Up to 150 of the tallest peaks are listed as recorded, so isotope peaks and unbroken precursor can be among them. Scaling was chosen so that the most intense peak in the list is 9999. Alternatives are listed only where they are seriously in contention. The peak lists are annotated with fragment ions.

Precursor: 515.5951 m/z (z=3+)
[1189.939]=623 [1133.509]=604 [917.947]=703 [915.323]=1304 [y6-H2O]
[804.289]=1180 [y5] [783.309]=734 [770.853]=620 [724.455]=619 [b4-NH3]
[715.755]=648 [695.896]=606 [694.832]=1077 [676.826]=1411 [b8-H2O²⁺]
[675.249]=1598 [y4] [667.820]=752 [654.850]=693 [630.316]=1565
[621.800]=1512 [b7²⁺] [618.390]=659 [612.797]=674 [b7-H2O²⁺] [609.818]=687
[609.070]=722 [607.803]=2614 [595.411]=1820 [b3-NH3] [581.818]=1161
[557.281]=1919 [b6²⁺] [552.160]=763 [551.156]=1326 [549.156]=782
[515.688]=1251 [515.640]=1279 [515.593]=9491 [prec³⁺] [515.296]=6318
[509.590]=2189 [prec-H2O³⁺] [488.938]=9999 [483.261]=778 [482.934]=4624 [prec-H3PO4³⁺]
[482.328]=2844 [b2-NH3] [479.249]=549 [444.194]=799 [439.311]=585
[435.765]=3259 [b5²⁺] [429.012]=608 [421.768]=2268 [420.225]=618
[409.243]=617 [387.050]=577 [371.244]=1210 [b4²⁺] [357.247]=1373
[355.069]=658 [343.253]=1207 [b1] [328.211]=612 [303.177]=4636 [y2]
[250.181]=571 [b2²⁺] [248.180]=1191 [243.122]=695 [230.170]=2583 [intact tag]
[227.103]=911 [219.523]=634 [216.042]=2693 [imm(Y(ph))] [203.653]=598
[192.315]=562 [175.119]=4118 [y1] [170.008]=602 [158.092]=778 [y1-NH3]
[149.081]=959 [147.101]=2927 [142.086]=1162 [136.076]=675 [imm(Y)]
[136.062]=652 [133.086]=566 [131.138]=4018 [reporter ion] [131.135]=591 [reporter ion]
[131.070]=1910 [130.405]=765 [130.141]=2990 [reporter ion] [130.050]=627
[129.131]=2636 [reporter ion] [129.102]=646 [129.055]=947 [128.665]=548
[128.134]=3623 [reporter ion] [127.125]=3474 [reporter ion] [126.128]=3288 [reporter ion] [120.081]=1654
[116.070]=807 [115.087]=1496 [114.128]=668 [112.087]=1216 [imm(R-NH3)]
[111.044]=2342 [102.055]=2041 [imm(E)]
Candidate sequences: {"[+229.1629]-LRLEEY[+79.9663]EQR": 0.99}
Error: +2.3 ppm | Bond coverage: 7 of 8 | From protein: Microtubule-actin cross-linking factor 1, isoforms 1/2/3/4/5 (MACF1, Q9UPN3) | Measured neutral mass: 1543.763 Da | Residues the ladder does not order: L3-E4

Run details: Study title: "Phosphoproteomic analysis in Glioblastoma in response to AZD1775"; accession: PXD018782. Species: Homo sapiens. The study characterises how the WEE1 inhibitor AZD1775 changes tyrosine and motif-specific serine/threonine phosphorylation in glioblastoma patient-derived xenograft lines. Tumour tissue samples were TMT-labelled and multiplexed, then phosphopeptides were enriched and measured by LC-MS/MS, so each run holds several treatment conditions. Recorded for this sample: strain: patient-derived xenograft line GBM84; material: glioblastoma xenograft tumour tissue; health: glioblastoma; method: TMT6plex labelling. The protease used was trypsin. For these spectra the fragmentation method was HCD.